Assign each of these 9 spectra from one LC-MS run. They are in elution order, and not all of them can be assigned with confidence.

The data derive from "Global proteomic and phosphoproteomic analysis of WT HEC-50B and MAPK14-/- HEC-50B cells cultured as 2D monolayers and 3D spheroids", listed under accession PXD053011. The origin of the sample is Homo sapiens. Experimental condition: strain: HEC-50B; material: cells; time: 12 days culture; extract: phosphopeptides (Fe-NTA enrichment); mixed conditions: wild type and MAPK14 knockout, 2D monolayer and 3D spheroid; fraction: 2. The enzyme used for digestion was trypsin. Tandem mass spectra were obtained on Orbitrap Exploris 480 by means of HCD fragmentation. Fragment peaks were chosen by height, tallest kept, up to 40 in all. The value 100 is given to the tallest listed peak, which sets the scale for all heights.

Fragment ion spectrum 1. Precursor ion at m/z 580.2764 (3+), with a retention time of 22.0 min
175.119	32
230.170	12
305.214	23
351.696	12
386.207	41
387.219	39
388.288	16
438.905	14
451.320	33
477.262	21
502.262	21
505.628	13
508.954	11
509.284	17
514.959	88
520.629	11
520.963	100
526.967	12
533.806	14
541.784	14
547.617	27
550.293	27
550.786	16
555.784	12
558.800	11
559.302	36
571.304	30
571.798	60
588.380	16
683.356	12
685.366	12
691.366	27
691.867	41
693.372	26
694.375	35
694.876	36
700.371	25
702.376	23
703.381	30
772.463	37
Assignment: [TMTpro]-GDS[Phospho]RS[Phospho]PSHK[TMTpro], probability 0.95
PTMs: a TMTpro tag on the N-terminus, phosphorylation on S3, phosphorylation on S5 and a TMTpro tag on K9; Elemental formula: C54[13C]14H115N17[15N]4O27P2; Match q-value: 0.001; Protein: Serine/arginine repetitive matrix protein 2 (SRRM2, Q9UQ35)
Marked peaks: 305.214: intact tag; 351.696: b4-H3PO4++; 451.320: y1; 477.262: b2; 547.617: parent-H3PO4+++; 588.380: y2; 702.376: b4-H3PO4; 772.463: y4

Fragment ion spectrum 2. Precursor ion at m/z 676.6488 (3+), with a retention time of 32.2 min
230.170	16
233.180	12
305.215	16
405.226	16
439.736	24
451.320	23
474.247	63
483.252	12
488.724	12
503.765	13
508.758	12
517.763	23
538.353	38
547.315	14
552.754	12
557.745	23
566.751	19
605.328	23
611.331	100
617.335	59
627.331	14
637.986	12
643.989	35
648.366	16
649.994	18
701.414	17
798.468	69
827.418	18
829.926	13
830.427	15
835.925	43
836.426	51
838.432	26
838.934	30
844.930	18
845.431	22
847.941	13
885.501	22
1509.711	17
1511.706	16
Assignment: [TMTpro]-SSSSRS[Phospho]SS[Phospho]PYSK[TMTpro], probability 0.60; alternatively [TMTpro]-S[Phospho]SSSRSSS[Phospho]PYSK[TMTpro], probability 0.10; alternatively [TMTpro]-SS[Phospho]SSRSSS[Phospho]PYSK[TMTpro], probability 0.05; alternatively [TMTpro]-SSS[Phospho]SRSSS[Phospho]PYSK[TMTpro], probability 0.05
Protein: Bcl-2-associated transcription factor 1 (BCLAF1, Q9NYF8)
Marked peaks, taking the likeliest candidate: 305.215: intact tag; 405.226: b5++; 439.736: b6-H3PO4++; 451.320: y1; 483.252: b7-H3PO4++; 488.724: b6++; 538.353: y2; 566.751: b8-H3PO4++; 643.989: parent-H3PO4+++; 701.414: y3; 798.468: y4

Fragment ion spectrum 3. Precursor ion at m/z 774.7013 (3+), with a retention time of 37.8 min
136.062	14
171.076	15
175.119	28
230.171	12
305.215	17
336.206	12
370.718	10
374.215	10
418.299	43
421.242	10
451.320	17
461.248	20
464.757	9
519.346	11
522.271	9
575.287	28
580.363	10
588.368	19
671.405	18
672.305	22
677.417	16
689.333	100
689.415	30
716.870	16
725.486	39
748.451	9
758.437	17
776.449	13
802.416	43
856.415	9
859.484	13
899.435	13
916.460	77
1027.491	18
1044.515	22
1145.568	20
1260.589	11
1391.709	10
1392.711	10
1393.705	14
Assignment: [TMTpro]-LTS[Phospho]TSTSDTQNINNSAQR, probability 0.70; alternatively [TMTpro]-LTSTS[Phospho]TSDTQNINNSAQR, probability 0.15; alternatively [TMTpro]-LTST[Phospho]STSDTQNINNSAQR, probability 0.10
Protein: Fibroblast growth factor receptor substrate 2 (FRS2, Q8WU20)
Marked peaks, taking the likeliest candidate: 175.119: y1; 305.215: intact tag; 374.215: y3; 418.299: b1; 461.248: y4; 519.346: b2; 575.287: y5; 588.368: b3-H3PO4; 672.305: y6-NH3; 689.333: y6; 689.415: b4-H3PO4; 776.449: b5-H3PO4; 802.416: y7; 856.415: b5-H2O; 899.435: y8-NH3; 916.460: y8; 1027.491: y9-NH3; 1044.515: y9; 1145.568: y10; 1260.589: y11

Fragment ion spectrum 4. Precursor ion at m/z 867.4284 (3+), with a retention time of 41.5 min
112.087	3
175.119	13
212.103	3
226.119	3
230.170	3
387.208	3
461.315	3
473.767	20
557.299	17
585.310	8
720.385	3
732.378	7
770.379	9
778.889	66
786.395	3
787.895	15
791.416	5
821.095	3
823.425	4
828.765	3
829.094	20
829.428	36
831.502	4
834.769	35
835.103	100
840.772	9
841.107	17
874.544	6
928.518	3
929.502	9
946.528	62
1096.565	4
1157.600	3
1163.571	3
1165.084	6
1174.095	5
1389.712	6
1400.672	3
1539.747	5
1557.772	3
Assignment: [TMTpro]-RLQEDPNYS[Phospho]PQRFPNAQR, probability 0.90
PTMs: a TMTpro tag on the N-terminus and phosphorylation on S9; Elemental formula: C103[13C]7H172N33[15N]2O36P; Protein: Large proline-rich protein BAG6 (BAG6, P46379)
Marked peaks: 112.087: immonium R-NH3; 175.119: y1; 212.103: internal PN; 226.119: internal PQ; 461.315: b1; 473.767: b5++; 557.299: y9++; 585.310: y5; 732.378: y6; 778.889: y13-H3PO4++; 831.502: b4; 834.769: parent-H3PO4+++; 835.103: parent-H3PO4+++ iso1; 928.518: b5-H2O; 929.502: b5-NH3; 946.528: b5; 1096.565: y9-NH3; 1389.712: b9-H3PO4

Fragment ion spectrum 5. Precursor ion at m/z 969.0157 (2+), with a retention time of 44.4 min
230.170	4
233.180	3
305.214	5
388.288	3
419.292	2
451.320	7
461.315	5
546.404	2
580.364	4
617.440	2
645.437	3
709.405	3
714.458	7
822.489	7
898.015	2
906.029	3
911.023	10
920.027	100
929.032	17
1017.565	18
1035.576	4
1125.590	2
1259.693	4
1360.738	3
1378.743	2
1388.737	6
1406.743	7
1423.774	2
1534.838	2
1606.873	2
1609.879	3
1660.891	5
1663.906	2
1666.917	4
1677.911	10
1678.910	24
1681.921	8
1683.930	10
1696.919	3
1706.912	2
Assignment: [TMTpro]-RLAS[Phospho]TSDIEEK[TMTpro], probability 0.90; alternatively [TMTpro]-RLASTS[Phospho]DIEEK[TMTpro], probability 0.05
PTMs: a TMTpro tag on the N-terminus, phosphorylation on S4 and a TMTpro tag on K11; Elemental formula: C67[13C]14H140N17[15N]4O30P; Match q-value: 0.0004; Protein: Protein phosphatase 1 regulatory subunit 12A (PPP1R12A, O14974)
Marked peaks, taking the likeliest candidate: 305.214: intact tag; 451.320: y1; 461.315: b1; 546.404: a2; 580.364: y2; 617.440: a3; 645.437: b3; 709.405: y3; 714.458: b4-H3PO4; 822.489: y4; 920.027: parent-H3PO4++; 1017.565: b7-H3PO4; 1125.590: y7; 1259.693: b9-H3PO4; 1378.743: y10-H3PO4; 1388.737: b10-H3PO4

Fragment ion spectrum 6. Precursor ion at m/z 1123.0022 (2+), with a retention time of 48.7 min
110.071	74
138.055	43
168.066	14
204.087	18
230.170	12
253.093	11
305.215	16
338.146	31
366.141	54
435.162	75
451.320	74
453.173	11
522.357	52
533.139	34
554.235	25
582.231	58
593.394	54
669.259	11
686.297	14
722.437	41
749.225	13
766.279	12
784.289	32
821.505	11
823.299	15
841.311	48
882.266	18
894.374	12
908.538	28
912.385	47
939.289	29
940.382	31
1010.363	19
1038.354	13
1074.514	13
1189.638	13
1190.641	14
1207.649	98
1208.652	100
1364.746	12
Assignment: [Acetyl]-ADHS[Phospho]FSDGVPSDSVEAAK[TMTpro], probability 0.85; alternatively [Acetyl]-ADHSFS[Phospho]DGVPSDSVEAAK[TMTpro], probability 0.15
PTMs: acetylation on the N-terminus, phosphorylation on S4 and a TMTpro tag on K18; Elemental formula: C86[13C]7H143N22[15N]2O38P; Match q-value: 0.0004; Protein: Nucleosome assembly protein 1-like 4 (NAP1L4, Q99733)
Marked peaks, taking the likeliest candidate: 110.071: immonium H; 253.093: internal DH; 305.215: intact tag; 338.146: a3; 366.141: b3; 435.162: b4-H3PO4; 451.320: y1; 522.357: y2; 533.139: b4; 582.231: b5-H3PO4; 593.394: y3; 669.259: b6-H3PO4; 722.437: y4; 749.225: b6-H2O; 784.289: b7-H3PO4; 821.505: y5; 841.311: b8-H3PO4; 882.266: b7; 908.538: y6; 939.289: b8; 940.382: b9-H3PO4; 1010.363: a9; 1038.354: b9; 1189.638: y9-H2O; 1190.641: y9-H2O iso1; 1207.649: y9; 1208.652: y9 iso1

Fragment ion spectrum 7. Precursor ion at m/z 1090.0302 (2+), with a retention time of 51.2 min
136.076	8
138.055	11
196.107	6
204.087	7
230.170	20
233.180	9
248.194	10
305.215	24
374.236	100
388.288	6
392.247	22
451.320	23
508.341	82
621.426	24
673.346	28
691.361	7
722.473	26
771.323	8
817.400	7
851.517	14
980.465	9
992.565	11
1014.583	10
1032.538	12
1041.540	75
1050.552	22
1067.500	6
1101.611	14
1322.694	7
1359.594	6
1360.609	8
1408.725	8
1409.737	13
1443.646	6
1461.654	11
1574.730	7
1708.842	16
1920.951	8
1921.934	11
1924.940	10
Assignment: [TMTpro]-S[Phospho]PSDSGYSYETIGK[TMTpro], probability 0.50; alternatively [TMTpro]-SPS[Phospho]DSGYSYETIGK[TMTpro], probability 0.40
Protein: Microtubule-associated protein 1B (MAP1B, P46821)
Marked peaks, taking the likeliest candidate: 136.076: immonium Y; 305.215: intact tag; 451.320: y1; 508.341: y2; 621.426: y3; 673.346: b4-H3PO4; 722.473: y4; 771.323: b4; 817.400: b6-H3PO4; 851.517: y5; 980.465: b7-H3PO4; 1014.583: y6; 1067.500: b8-H3PO4; 1101.611: y7; 1359.594: b10-H3PO4; 1360.609: b10-H3PO4 iso1; 1408.725: y10; 1409.737: y10 iso1

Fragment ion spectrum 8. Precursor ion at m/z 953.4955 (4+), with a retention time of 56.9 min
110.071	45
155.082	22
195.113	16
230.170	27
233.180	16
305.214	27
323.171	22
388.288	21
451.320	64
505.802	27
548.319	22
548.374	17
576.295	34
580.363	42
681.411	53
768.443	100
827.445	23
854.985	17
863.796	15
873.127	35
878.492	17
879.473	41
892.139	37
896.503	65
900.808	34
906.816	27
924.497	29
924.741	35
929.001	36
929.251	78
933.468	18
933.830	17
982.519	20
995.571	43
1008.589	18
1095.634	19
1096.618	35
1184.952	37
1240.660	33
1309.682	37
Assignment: [TMTpro]-S[Phospho]SDSK[TMTpro]PPSC[Carbamidomethyl]SERPLTLFHTVQSTEK[TMTpro], probability 0.45; alternatively [TMTpro]-SS[Phospho]DSK[TMTpro]PPSC[Carbamidomethyl]SERPLTLFHTVQSTEK[TMTpro], probability 0.40; alternatively [TMTpro]-SSDS[Phospho]K[TMTpro]PPSC[Carbamidomethyl]SERPLTLFHTVQSTEK[TMTpro], probability 0.05
Protein: Rho GTPase-activating protein 26 (ARHGAP26, Q9UNA1)
Marked peaks, taking the likeliest candidate: 110.071: immonium H; 195.113: internal PP; 305.214: intact tag; 451.320: y1; 548.319: b5-H3PO4++; 576.295: b3-H3PO4; 580.363: y2; 681.411: y3; 768.443: y4; 878.492: y5-H2O; 879.473: y5-NH3; 896.503: y5; 929.001: parent-H3PO4++++; 929.251: parent-H3PO4++++ iso1; 995.571: y6; 1095.634: b5-H3PO4; 1096.618: y7; 1240.660: b17-H3PO4++; 1309.682: y20++

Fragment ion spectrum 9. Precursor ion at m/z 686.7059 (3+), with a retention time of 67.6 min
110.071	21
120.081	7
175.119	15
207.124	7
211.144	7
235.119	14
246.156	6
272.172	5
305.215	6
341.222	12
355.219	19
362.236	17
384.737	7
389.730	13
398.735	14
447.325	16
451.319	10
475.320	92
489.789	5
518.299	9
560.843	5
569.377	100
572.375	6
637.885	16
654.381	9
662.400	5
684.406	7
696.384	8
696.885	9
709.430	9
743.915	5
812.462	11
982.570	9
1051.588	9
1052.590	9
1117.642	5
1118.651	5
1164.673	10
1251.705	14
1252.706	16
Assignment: [TMTpro]-GIPHSLS[Phospho]GLQDPIIAR, probability 0.95
PTMs: a TMTpro tag on the N-terminus and phosphorylation on S7; Elemental formula: C82[13C]7H150N23[15N]2O28P; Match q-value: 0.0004; Protein: Kinase D-interacting substrate of 220 kDa (KIDINS220, Q9ULH0)
Marked peaks: 110.071: immonium H; 175.119: y1; 207.124: internal PH-CO; 211.144: internal IP; 235.119: internal PH; 246.156: y2; 305.215: intact tag; 355.219: b4++; 362.236: b1; 389.730: b5-H2O++; 398.735: b5++; 447.325: a2; 475.320: b2; 489.789: b7-H3PO4++; 518.299: b8-H3PO4++; 569.377: y5; 572.375: b3; 684.406: y6; 696.384: b11-H3PO4++; 696.885: b11-H3PO4++ iso1; 709.430: b4; 812.462: y7; 982.570: y9; 1051.588: y10-H3PO4; 1052.590: y10-H3PO4 iso1; 1164.673: y11-H3PO4; 1251.705: y12-H3PO4; 1252.706: y12-H3PO4 iso1